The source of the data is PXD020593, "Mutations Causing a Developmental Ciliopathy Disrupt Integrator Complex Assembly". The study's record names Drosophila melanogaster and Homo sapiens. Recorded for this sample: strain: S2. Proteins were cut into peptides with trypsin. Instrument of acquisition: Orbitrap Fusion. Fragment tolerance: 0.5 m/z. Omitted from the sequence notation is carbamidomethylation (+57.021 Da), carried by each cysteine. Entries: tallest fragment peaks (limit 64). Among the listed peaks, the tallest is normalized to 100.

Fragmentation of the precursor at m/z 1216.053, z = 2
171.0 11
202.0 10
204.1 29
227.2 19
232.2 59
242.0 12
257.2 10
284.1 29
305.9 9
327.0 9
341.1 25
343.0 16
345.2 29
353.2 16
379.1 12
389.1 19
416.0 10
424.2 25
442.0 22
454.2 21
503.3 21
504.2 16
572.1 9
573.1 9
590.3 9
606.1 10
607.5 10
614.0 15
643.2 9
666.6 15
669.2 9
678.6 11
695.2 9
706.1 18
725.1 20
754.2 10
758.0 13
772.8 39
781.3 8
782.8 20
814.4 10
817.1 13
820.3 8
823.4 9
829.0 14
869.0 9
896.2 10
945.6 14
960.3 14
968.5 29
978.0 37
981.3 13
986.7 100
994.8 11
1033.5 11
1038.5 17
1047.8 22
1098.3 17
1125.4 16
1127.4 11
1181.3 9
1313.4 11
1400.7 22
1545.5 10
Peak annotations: y2 (232.2), y3 (345.2), y5 (503.3), y6 (666.6), y10 (981.3), y11 (1038.5), y12 (1125.4), y14 (1313.4), y15 (1400.7), y17^2 (772.8), y21^2 (986.7), b4 (389.1), y8-NH3 (820.3), b3-H2O (284.1)
Call: VTTSAPENSGSSTSSGGSGNYGTIGR
Confidence in the match: 0.90
Modifications: none
Elemental formula: C96H155N31O43
Intensity explained: 36%
From protein: Protein enabled (ena, Q8T4F7)
Residues: 806-831
Taxon: Drosophila melanogaster
Observed mass: 2430.091 Da